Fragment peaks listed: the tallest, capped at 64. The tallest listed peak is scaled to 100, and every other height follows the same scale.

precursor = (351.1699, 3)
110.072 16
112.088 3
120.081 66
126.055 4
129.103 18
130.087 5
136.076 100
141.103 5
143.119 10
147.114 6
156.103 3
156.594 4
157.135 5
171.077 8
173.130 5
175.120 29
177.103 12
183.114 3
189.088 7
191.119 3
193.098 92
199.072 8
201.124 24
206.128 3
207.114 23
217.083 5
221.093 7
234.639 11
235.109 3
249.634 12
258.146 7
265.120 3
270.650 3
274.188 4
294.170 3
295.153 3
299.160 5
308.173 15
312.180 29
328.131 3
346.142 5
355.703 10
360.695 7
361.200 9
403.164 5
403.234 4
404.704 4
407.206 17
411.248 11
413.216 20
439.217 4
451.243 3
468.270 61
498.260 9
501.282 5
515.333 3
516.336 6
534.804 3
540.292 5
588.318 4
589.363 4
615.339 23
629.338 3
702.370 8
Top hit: GYESFGVHR - secure
PTMs: none; Precursor error: -0.4 ppm; Matched intensity: 68%; Bond coverage: 7 of 8; Observed mass: 1050.488 Da
Labelled peaks: 110.072 Imm-H; 112.088 Imm-R-NH3; 120.081 Imm-F; 136.076 Imm-Y; 156.594 y2 2+; 175.120 y1; 189.088 internal ES-CO; 193.098 a2; 199.072 internal ES-H2O; 206.128 y3 2+; 207.114 internal SF-CO; 217.083 internal ES; 221.093 b2; 234.639 y4 2+; 235.109 internal SF; 294.170 y2-H2O; 295.153 y2-NH3; 308.173 y5 2+; 312.180 y2; 407.206 y7-H2O 2+; 411.248 y3; 451.243 y4-NH3; 468.270 y4; 615.339 y5; 702.370 y6

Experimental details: Sampled organism(s): Homo sapiens. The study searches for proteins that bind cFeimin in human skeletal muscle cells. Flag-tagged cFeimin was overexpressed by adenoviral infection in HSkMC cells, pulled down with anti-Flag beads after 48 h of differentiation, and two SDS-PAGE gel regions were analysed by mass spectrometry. Recorded for this sample: strain: HSkMC; material: skeletal muscle cells; genotype: overexpression of Flag-tagged cFeimin; treatment: adenoviral infection; bait Flag-cFeimin; time: 48 h differentiation; extract: anti-Flag (DYKDDDK) agarose pull-down; fraction: gel region 50-75 kDa. Protease: trypsin. Tandem mass spectra were obtained on Orbitrap Fusion by means of HCD fragmentation.